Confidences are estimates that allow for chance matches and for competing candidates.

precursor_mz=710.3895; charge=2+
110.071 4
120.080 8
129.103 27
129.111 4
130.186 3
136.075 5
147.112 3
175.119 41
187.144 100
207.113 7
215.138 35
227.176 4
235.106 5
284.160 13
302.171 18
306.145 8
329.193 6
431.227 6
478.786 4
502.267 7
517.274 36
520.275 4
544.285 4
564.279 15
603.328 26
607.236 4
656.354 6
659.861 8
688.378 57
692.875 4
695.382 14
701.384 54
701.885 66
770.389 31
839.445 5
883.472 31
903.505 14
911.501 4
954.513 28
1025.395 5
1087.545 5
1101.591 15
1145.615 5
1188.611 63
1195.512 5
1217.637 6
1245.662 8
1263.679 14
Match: TISFAINRPASSR, probability 99%
Mods: none
Calculated mass: 1418.7630 Da
Precursor mass error: +1.0 ppm
Share of listed intensity explained: 75%
From protein: Polyphenol oxidase B, chloroplastic (Q08304)
Location: 469-481
Taxon: Solanum lycopersicum
Fragment matches: y1 (175.119), y5 (517.274), y11++ (603.328), y12++ (659.861), b2 (215.138), b3 (302.171), b5 (520.275), b8 (903.505), b12 (1245.662), y6-NH3 (656.354), y7-NH3 (770.389), y8-NH3 (883.472), y9-NH3 (954.513), y10-NH3 (1101.591), y11-NH3 (1188.611), b3-H2O (284.160), b4-H2O (431.227), b5-H2O (502.267), a2 (187.144), precursor-H2O++ (701.384), precursor-NH3++ (701.885), internal SF-CO (207.113), internal SF (235.106), internal SFA (306.145), imm F (120.080)

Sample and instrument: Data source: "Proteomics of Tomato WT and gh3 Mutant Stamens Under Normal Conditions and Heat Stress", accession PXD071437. The sample material stems from Solanum lycopersicum. The sample: strain: Micro-Tom; material: stamens from 10 mm floral buds. Proteins were cut into peptides with trypsin. Recorded on Q Exactive.